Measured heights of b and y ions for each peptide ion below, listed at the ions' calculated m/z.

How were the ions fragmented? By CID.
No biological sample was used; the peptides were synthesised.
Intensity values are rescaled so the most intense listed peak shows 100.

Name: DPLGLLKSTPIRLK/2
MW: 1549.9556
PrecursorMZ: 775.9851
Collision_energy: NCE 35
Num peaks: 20
383.1925 2 b4
496.2766 5 b5
529.3820 1 y4
584.8925 1 y10^2+
609.3607 13 b6
613.4032 7 y11^2+
626.4348 9 y5
646.3903 5 b12^2+
669.9452 8 y12^2+
702.9323 6 b13^2+
718.4716 100 y13^2+
727.4825 8 y6
737.4556 4 b7
814.5145 17 y7
824.4876 3 b8
925.5353 2 b9
942.6095 10 y8
1055.6935 7 y9
1168.7776 1 y10
1225.7991 2 y11

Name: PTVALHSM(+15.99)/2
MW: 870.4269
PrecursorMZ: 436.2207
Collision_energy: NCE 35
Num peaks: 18
166.0532 10 y1
199.1077 34 b2
252.1178 2 y4^2+
253.0853 19 y2
298.1761 8 b3
310.1818 3 b6^2+
337.1705 2 y6^2+
353.6978 9 b7^2+
369.2133 13 b4
387.6944 2 y7^2+
390.1442 20 y3
482.2973 6 b5
503.2282 20 y4
574.2654 55 y5
619.3562 19 b6
673.3338 100 y6
706.3882 7 b7
774.3815 34 y7

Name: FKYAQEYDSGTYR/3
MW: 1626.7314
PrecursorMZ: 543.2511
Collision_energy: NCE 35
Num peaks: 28
175.1190 3 y1
276.1707 29 b2
292.1454 14 y5^2+
319.6685 8 b5^2+
338.1823 17 y2
349.6588 8 y6^2+
384.1898 30 b6^2+
431.1905 23 y7^2+
439.2299 27 y3
465.7214 34 b7^2+
496.2514 78 y4
510.2711 19 b4
523.2349 86 b8^2+
559.7411 12 y9^2+
566.7509 32 b9^2+
583.2834 100 y5
595.2617 11 b10^2+
638.3297 23 b5
645.7855 8 b11^2+
676.7913 44 y11^2+
698.3104 97 y6
727.3171 3 b12^2+
740.8388 6 y12^2+
767.3723 43 b6
861.3737 17 y7
930.4356 14 b7
990.4163 4 y8
1045.4625 13 b8

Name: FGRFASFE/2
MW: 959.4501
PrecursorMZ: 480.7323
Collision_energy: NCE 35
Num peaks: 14
148.0604 29 y1
295.1288 45 y2
333.6715 4 b6^2+
361.1983 10 b3
378.6874 1 y6^2+
382.1609 15 y3
407.1981 24 y7^2+
453.1980 7 y4
508.2667 7 b4
579.3038 49 b5
600.2664 6 y5
666.3358 53 b6
756.3675 4 y6
813.4042 100 b7

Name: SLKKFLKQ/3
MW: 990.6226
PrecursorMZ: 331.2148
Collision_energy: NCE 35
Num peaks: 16
147.0764 19 y1
194.6314 2 y3^2+
201.1234 14 b2
229.1603 6 b4^2+
268.1656 35 y4^2+
275.1714 9 y2
302.6945 18 b5^2+
359.2365 7 b6^2+
388.2554 48 y3
396.2605 100 y6^2+
423.2840 60 b7^2+
452.8026 21 y7^2+
457.3133 14 b4
535.3239 8 y4
663.4188 6 y5
717.4658 3 b6

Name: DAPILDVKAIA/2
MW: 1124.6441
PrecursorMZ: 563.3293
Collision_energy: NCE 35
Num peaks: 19
203.1390 1 y2
284.1241 1 b3
397.2082 4 b4
402.2711 5 y4
426.7449 1 b8^2+
462.2635 15 b9^2+
470.2973 100 y9^2+
501.3395 3 y5
510.2922 12 b5
518.8055 87 b10^2+
616.3665 11 y6
625.3192 2 b6
724.3876 6 b7
729.4505 10 y7
842.5346 2 y8
852.4825 3 b8
923.5197 42 b9
939.5873 3 y9
1036.6038 4 b10

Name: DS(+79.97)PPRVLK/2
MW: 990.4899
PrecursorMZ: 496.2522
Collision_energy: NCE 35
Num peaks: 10
147.1128 1 y1
260.1969 1 y2
283.0326 7 b2
355.2396 100 y6^2+
359.2653 2 y3
423.1995 1 b7^2+
438.7388 34 y7^2+
612.4191 2 y5
709.4719 14 y6
845.3917 3 b7

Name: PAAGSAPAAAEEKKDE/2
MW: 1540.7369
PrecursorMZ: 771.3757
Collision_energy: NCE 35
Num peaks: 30
240.1343 5 b3
297.1557 5 b4
384.1878 5 b5
391.1823 12 y3
455.2249 10 b6
519.2773 15 y4
544.2669 7 y10^2+
552.2776 2 b7
576.2882 1 b13^2+
579.7855 2 y11^2+
623.3148 5 b8
640.3357 24 b14^2+
648.3199 11 y5
651.8123 9 y13^2+
687.3308 50 y14^2+
694.3519 5 b9
697.8492 52 b15^2+
722.8494 11 y15^2+
777.3625 2 y6
848.3996 13 y7
894.4316 8 b11
919.4367 13 y8
990.4738 5 y9
1023.4742 11 b12
1087.5266 100 y10
1151.5691 14 b13
1158.5637 17 y11
1245.5957 6 y12
1302.6172 12 y13
1373.6543 6 y14

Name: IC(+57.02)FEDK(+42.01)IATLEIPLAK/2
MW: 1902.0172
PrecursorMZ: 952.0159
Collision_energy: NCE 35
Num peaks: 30
274.1220 1 b2
331.2340 2 y3
421.1904 2 b3
428.2867 100 y4
510.2469 3 b8^2+
541.3708 24 y5
550.2330 4 b4
665.2599 8 b5
670.4134 44 y6
681.8341 2 b11^2+
738.3762 2 b12^2+
783.4974 27 y7
815.4586 5 y14^2+
835.3655 24 b6
878.9631 2 b15^2+
884.5452 41 y8
895.4739 3 y15^2+
955.5823 2 y9
1019.4866 17 b8
1068.6664 31 y10
1120.5343 9 b9
1233.6184 15 b10
1238.7719 11 y11
1353.7988 11 y12
1362.6610 24 b11
1475.7450 41 b12
1482.8414 6 y13
1629.9098 10 y14
1685.8818 1 b14
1756.9189 2 b15

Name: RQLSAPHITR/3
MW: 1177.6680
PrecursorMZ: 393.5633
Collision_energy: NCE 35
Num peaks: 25
175.1190 23 y1
243.1452 3 b4^2+
263.6584 30 y4^2+
276.1666 23 y2
278.6637 1 b5^2+
285.1670 5 b2
312.1848 76 y5^2+
327.1901 3 b6^2+
347.7034 4 y6^2+
389.2507 26 y3
395.7196 2 b7^2+
398.2510 4 b3
447.7614 2 y8^2+
452.2616 5 b8^2+
485.2831 12 b4
502.7854 8 b9^2+
511.7907 4 y9^2+
526.3096 49 y4
556.3202 100 b5
623.3624 23 y5
653.3729 11 b6
694.3995 2 y6
781.4315 2 y7
790.4318 2 b7
894.5156 1 y8

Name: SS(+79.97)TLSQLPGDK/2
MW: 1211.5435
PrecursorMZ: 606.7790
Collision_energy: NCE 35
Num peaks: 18
255.0377 2 b2
262.1397 3 y2
319.1612 3 y3
356.0854 12 b3
372.6980 5 y7^2+
416.2140 100 y4
469.1694 7 b4
479.7638 2 y9^2+
529.2980 19 y5
556.2014 5 b5
563.2630 1 y10^2+
657.3566 12 y6
684.2600 3 b6
744.3887 43 y7
797.3441 25 b7
857.4727 9 y8
958.5204 3 y9
1066.4452 2 b10

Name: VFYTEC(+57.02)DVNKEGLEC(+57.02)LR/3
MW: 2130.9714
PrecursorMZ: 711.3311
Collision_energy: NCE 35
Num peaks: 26
247.1441 10 b2
410.2074 3 b3
448.2337 7 y3
502.7633 2 y8^2+
511.2551 3 b4
559.7848 3 y9^2+
577.2762 19 y4
609.3190 3 y10^2+
640.2977 3 b5
666.8325 3 y11^2+
690.3604 7 y5
693.3057 20 b11^2+
721.8165 3 b12^2+
746.8478 10 y12^2+
747.3818 36 y6
778.3585 5 b13^2+
811.3691 20 y13^2+
842.8798 7 b14^2+
861.8929 54 y14^2+
876.4244 5 y7
922.8951 2 b15^2+
943.4246 100 y15^2+
979.4371 3 b16^2+
1014.4237 3 b8
1016.9588 15 y16^2+
1128.4667 2 b9